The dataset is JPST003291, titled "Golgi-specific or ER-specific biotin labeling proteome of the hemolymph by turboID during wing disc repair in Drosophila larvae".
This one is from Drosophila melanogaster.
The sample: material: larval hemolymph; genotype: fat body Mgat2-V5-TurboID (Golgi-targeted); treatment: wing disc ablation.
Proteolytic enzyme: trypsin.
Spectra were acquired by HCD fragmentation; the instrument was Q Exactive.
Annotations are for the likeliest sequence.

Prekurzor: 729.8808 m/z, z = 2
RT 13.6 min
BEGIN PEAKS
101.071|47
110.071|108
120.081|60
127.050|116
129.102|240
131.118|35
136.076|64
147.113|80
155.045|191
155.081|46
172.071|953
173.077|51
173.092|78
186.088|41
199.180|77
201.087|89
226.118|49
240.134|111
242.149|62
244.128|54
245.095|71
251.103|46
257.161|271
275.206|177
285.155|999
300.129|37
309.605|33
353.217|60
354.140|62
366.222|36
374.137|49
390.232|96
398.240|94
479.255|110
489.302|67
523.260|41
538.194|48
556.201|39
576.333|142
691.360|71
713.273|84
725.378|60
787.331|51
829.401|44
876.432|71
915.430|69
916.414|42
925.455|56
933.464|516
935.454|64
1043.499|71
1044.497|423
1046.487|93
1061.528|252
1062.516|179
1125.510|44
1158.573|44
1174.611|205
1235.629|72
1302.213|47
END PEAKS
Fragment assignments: y1 +K = 147.11, y2 +K = 275.21, y3 +D = 390.23, y4 +V = 489.30, y5 +S = 576.33, y6 +D = 691.36, y8 +NA = 876.43, y9 +G = 933.46, y10 +Q = 1061.53, y11 +I = 1174.61, b2 +GN = 172.07, b3 +I = 285.16, b4 +I = 398.24, y1-H2O = 129.10, y10-H2O = 1043.50, y10-NH3 = 1044.50, b2-NH3 = 155.05, a3 = 257.16, int. QG = 186.09, int. IQ = 242.15, int. DK = 244.13, int. QGN = 300.13, imm Q = 101.07, b2 isotope = 173.08
Interpretation: GNIIQGNADSVDKK
Match confidence: 0.99
Next best: none
Mods: none
Mass error: -0.3 ppm
Share of listed intensity explained: 69%
Cleavages seen: 11 of 13
Source protein: Larval serum protein 2 (Lsp2, Q24388)
Location: 354-367
Species: Drosophila melanogaster
Specificity: one end was not made by the enzyme